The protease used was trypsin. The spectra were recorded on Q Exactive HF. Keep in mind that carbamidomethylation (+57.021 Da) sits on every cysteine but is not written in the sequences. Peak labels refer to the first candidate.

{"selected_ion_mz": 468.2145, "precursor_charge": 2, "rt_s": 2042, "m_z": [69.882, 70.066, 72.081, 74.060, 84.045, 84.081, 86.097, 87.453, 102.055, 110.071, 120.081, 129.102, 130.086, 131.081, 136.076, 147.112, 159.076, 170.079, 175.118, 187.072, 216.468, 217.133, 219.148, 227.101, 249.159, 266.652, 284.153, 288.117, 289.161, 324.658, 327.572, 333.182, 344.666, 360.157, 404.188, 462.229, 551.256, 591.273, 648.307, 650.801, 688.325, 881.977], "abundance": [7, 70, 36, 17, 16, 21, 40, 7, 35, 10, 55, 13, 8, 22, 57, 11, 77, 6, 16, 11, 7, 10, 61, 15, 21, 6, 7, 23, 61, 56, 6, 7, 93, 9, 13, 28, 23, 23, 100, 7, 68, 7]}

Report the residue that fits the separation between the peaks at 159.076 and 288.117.
Between the peaks lies a gap of 129.041, matching glutamate (E), for which the residue mass is 129.043.

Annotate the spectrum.
- immonium P, 70.066
- a1, 74.060
- immonium E-H2O, 84.045
- immonium E, 102.055
- immonium F, 120.081
- a2, 131.081
- b2, 159.076
- y1, 175.118
- GE internal, 187.072
- EP internal, 227.101
- b3, 288.117
- y2, 289.161
- y5^2+, 324.658
- PFD internal, 360.157
- y3, 404.188
- y4, 551.256
- y5, 648.307

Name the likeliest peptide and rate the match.
TGEPFDNR, 99%